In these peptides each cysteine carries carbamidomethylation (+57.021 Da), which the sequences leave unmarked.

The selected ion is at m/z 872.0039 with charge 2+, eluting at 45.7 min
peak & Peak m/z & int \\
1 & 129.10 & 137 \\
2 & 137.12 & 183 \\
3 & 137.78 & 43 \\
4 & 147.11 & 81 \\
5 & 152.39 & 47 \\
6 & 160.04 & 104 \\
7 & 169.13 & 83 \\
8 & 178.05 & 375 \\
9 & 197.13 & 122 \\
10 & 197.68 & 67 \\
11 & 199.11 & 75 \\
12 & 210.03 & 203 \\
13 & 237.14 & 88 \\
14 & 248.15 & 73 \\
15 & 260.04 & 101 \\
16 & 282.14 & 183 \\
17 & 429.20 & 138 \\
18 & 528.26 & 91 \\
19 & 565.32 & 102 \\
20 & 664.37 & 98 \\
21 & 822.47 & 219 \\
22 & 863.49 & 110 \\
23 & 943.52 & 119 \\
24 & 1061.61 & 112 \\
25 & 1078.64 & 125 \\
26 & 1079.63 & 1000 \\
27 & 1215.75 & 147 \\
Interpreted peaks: 1079.63 y9, 1215.75 y10 +K[Label:13C(6)15N(2)], 822.47 y14++, 197.13 b2 +VP, 528.26 b5 +TTE, 664.37 b6 +K[Label:13C(6)15N(2)], 137.12 y1-H2O, 565.32 y4-NH3, 1061.61 y9-H2O, 943.52 b9-H2O, 169.13 a2, 863.49 prec-NH3++, 199.11 internal PT, 429.20 internal PTTE
Likeliest peptide: VPTTEK[Label:13C(6)15N(2)]PTVTVNFR[Label:13C(6)15N(4)]K[Label:13C(6)15N(2)]
Chance of being right: 85%
Alternatives: other - 15%
Calculated monoisotopic mass: 1741.9937 Da | Intensity explained: 62% | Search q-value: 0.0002 | Protein's organism: Homo sapiens | Measured neutral mass: 1741.993 Da

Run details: Origin (species): Homo sapiens. The sample: strain: HEK293; material: cells; extract: streptavidin pulldown; silac mix: light naive cells vs heavy SBP-tagged eIF4A1-expressing cells. The enzyme used for digestion was trypsin. Data acquired on Q Exactive.